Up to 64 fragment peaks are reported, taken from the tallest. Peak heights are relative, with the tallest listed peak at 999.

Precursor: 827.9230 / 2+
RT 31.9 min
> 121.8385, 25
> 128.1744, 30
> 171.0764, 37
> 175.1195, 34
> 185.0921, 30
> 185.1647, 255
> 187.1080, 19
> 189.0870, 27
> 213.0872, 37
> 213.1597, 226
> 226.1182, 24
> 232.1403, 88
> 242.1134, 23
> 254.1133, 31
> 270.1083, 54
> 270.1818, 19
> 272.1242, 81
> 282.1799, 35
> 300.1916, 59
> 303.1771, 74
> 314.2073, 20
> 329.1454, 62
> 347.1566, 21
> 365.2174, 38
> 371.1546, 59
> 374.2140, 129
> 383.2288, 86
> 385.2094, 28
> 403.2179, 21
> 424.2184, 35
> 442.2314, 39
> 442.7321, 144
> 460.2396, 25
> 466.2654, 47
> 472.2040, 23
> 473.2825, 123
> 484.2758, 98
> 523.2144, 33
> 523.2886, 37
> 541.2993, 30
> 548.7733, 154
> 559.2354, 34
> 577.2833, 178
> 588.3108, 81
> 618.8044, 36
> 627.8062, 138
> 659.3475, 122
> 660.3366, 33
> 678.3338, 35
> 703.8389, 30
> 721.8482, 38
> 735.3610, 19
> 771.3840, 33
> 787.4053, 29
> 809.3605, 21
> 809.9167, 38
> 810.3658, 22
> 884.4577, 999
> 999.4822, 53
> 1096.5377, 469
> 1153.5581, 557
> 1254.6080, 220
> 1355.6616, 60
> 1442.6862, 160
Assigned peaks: 175.1195 [y1] | 232.1403 [y2] | 303.1771 [y3] | 374.2140 [y4] | 473.2825 [y5] | 588.3108 [y6] | 659.3475 [y7] | 787.4053 [y8] | 884.4577 [y9] | 442.7321 [y9++] | 999.4822 [y10] | 1096.5377 [y11] | 548.7733 [y11++] | 1153.5581 [y12] | 577.2833 [y12++] | 1254.6080 [y13] | 627.8062 [y13++] | 1355.6616 [y14] | 678.3338 [y14++] | 1442.6862 [y15] | 721.8482 [y15++] | 213.1597 [b2] | 300.1916 [b3] | 771.3840 [b8] | 618.8044 [y13-H2O++] | 282.1799 [b3-H2O] | 383.2288 [b4-H2O] | 484.2758 [b5-H2O] | 541.2993 [b6-H2O] | 185.1647 [a2] | 171.0764 [int ST-H2O] | 185.0921 [int PD-CO] | 187.1080 [int VS] | 189.0870 [int ST] | 213.0872 [int PD] | 226.1182 [int PQ] | 270.1083 [int GPD] | 347.1566 [int STTG] | 371.1546 [int TGPD]
Suggested sequence: LVSTTGPDPQADVAAGR
Confidence: 99%
Modifications: none
Elemental formula: C69H115N21O26
Calculated monoisotopic mass: 1653.8322 Da
Precursor mass error: -0.5 ppm
Cleavages seen: 15 of 16
Protein's organism: Paracoccus denitrificans
Measured neutral mass: 1653.831 Da

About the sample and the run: The sample material stems from Paracoccus denitrificans SD1. Recorded for this sample: material: cells. The protease here was trypsin. The peptide ions were fragmented by HCD; the mass spectrometer was Orbitrap Exploris 480.